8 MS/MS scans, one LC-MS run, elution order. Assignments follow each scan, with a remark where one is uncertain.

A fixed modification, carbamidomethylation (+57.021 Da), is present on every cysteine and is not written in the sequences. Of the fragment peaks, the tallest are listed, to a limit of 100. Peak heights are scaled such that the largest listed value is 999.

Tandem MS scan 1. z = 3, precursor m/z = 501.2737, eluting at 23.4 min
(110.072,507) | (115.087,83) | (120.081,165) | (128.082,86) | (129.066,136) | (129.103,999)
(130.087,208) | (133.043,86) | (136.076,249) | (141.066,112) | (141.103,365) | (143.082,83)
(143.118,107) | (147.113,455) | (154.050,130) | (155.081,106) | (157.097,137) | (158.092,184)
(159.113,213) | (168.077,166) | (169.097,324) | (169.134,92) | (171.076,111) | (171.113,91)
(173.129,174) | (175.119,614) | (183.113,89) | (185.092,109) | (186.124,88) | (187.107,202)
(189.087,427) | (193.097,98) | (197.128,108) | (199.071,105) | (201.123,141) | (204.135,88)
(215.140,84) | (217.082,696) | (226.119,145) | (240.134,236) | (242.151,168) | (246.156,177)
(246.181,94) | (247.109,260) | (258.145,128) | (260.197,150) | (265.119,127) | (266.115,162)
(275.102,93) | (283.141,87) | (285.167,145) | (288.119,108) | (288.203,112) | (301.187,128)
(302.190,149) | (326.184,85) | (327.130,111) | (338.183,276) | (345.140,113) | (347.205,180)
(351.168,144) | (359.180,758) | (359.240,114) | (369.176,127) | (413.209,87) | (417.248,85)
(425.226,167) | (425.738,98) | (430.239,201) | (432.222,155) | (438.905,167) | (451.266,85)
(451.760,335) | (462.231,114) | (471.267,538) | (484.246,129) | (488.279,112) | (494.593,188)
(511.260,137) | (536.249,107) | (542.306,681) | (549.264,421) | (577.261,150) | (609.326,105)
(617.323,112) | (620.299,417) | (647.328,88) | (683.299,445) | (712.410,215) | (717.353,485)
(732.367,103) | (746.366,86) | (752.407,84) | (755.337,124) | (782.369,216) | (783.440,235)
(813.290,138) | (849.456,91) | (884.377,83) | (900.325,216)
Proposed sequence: none found
Some peaks fit a peptide that may have been co-isolated: SLHSEEVPASDTAR (3+), giving y1+ 175.119, b2+ 201.123, y2+ 246.156, b3+ 338.183, y3+ 347.205, y4+ 462.231, y5+ 549.264, y6+ 620.299, b6+ 683.299, y7+ 717.353, b7+ 782.369

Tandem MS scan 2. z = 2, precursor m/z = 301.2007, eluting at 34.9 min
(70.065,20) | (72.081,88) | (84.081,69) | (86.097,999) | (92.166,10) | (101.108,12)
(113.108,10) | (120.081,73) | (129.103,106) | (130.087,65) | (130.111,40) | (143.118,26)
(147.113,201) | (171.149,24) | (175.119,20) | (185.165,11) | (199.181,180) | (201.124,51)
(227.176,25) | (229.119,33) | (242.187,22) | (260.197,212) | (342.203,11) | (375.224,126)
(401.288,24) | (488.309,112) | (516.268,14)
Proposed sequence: none found

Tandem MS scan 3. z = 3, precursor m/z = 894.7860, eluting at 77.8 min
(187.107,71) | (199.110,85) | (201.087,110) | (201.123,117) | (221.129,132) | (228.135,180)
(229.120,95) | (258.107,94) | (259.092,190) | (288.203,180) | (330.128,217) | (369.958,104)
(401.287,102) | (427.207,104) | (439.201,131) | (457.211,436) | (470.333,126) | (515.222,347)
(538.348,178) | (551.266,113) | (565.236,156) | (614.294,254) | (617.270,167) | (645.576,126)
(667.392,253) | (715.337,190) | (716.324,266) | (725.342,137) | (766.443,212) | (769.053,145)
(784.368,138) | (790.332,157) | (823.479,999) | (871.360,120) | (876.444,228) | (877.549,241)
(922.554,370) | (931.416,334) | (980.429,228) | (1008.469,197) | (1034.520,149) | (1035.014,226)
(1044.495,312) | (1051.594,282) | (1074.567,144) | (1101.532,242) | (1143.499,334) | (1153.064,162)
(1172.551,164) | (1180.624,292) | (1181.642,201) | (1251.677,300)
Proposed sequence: unidentified

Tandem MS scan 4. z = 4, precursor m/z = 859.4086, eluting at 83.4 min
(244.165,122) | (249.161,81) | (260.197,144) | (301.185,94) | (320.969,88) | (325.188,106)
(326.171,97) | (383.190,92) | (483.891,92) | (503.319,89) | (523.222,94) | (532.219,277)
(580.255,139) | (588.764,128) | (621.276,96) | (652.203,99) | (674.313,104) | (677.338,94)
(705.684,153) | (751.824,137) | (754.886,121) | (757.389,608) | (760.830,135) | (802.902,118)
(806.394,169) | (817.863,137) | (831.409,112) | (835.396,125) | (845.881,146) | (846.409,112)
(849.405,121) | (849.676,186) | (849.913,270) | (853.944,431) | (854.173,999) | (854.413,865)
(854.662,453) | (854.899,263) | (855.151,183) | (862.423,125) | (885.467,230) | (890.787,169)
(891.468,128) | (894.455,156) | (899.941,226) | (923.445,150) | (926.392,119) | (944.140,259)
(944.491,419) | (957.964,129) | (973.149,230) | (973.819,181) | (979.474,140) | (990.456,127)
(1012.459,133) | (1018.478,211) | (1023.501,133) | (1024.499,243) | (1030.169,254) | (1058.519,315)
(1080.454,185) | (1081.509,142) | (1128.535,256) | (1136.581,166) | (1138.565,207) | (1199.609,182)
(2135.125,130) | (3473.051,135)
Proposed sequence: no peptide assigned

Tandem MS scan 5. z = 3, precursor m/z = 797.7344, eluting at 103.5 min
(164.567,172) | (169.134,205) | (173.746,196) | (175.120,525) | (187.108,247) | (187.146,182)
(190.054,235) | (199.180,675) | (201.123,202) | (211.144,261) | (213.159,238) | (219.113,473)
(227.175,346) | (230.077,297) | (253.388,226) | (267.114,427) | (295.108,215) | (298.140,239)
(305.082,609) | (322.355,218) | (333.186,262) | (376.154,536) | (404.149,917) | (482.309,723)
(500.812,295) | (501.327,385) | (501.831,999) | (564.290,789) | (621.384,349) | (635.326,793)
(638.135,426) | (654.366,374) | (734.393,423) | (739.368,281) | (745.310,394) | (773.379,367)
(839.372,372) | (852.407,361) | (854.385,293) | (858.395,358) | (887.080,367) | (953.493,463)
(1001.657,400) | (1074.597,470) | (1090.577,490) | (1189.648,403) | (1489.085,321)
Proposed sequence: unknown

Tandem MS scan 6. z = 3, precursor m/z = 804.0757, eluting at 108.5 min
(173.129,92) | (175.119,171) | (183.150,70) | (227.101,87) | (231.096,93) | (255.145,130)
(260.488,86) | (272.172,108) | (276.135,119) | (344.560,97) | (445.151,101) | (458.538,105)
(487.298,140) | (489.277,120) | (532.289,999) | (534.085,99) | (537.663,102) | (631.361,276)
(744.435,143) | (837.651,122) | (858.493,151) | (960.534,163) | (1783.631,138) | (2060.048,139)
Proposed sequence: unknown

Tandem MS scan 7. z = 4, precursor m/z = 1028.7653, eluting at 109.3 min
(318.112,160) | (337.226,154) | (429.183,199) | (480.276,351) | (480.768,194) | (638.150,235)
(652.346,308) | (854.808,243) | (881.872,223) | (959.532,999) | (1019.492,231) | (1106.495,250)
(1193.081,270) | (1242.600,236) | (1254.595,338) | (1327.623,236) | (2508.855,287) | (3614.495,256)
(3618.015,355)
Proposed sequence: no peptide assigned

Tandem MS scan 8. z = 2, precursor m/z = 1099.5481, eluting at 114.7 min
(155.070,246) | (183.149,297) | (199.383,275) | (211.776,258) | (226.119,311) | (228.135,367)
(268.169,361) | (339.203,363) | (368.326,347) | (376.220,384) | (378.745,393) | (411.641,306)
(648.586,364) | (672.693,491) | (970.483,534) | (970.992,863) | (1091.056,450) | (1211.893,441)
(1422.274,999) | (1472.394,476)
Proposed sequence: not identified

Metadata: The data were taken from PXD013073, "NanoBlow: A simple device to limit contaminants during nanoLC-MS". This one is from Mus musculus. Recorded for this sample: material: brain tryptic digest; dose: 100 ng peptide injected. Proteolytic enzyme: trypsin. The fragmentation method was HCD, and the measurements were made on Q Exactive.